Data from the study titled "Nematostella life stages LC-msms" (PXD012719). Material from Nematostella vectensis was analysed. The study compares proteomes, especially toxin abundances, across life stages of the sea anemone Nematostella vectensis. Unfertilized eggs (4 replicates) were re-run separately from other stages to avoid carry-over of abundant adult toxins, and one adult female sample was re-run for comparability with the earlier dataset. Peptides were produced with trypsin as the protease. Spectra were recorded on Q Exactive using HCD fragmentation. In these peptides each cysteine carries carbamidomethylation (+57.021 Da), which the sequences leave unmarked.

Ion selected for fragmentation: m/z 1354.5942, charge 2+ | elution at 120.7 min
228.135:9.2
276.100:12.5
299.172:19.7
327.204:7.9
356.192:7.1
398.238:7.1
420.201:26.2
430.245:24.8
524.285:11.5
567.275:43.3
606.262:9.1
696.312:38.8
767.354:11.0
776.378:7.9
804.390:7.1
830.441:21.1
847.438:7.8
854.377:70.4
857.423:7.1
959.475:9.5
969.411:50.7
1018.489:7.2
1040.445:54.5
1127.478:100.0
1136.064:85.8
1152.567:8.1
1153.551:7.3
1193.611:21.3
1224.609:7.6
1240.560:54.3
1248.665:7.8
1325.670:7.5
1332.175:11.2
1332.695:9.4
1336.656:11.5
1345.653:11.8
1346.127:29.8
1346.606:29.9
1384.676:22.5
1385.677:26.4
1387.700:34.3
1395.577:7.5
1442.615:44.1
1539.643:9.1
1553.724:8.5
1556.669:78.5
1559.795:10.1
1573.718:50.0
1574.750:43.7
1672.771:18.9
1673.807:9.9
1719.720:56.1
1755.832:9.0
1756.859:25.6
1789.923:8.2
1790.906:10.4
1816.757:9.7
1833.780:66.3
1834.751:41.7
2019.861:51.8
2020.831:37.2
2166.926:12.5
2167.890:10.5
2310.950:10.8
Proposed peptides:
1. AVVGAGSFWNYNSDLSADSAEFNMR (confidence 90%)
Elemental formula: C118H170N32O40S
Calculated mass: 2707.1973 Da
Intensity explained: 53%
Bonds covered: 17 of 24
Protein: Beta-hexosaminidase (NEMVEDRAFT_v1g248668, A7T3N0)
Residues: 467-491
Taxon: Nematostella vectensis
Observed mass: 2707.174 Da
Identified fragments: {"420.201": "y(3)+", "567.275": "y(4)+", "696.312": "y(5)+", "767.354": "y(6)+", "854.377": "y(7)+", "969.411": "y(8)+", "1040.445": "y(9)+", "1127.478": "y(10)+", "1240.560": "y(11)+", "1442.615": "y(13)+", "1556.669": "y(14)+", "1719.720": "y(15)+", "1833.780": "y(16)+", "2019.861": "y(17)+", "2166.926": "y(18)+", "2310.950": "y(20)+", "327.204": "b(4)+", "398.238": "b(5)+", "1152.567": "b(11)+", "1539.643": "y(14)-NH3+", "1816.757": "y(16)-NH3+", "524.285": "b(7)-H2O+", "857.423": "b(9)-H2O+", "228.135": "internal-VGA"}